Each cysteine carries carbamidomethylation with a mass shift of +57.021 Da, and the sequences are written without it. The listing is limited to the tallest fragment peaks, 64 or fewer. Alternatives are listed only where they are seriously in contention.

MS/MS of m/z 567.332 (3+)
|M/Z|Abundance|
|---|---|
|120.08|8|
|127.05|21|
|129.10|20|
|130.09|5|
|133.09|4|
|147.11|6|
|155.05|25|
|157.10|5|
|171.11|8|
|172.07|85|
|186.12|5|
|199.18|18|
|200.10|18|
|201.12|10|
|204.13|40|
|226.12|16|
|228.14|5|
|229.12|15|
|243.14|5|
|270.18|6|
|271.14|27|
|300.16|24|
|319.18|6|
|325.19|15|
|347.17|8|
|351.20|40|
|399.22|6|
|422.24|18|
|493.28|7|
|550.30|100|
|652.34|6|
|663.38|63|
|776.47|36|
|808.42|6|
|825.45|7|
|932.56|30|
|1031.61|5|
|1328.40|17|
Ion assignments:
120.08  imm(F)
129.10  y1-H2O
130.09  y1-NH3
147.11  y1
155.05  b2-NH3
157.10  internal VG
171.11  internal AV
172.07  b2
186.12  y2-H2O
200.10  internal GAA
201.12  internal DL-CO
204.13  y2
228.14  internal AVG
229.12  internal DL
243.14  a3
270.18  internal GVI
271.14  b3
300.16  internal DLA
347.17  internal GAAF
351.20  y3
399.22  internal VDLA
422.24  y4
493.28  y5
550.30  y6
652.34  b7-NH3
663.38  y7
776.47  y8
808.42  b9-NH3
825.45  b9
932.56  y10
1031.61  y11
First choice: GNVVDLAVGVIIGAAFGK
Reliability: very strong
Modifications: none; Explained intensity: 87%; Neutral mass: 1698.974 Da

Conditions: The proteins had been digested by trypsin. Precursor fragmentation: HCD.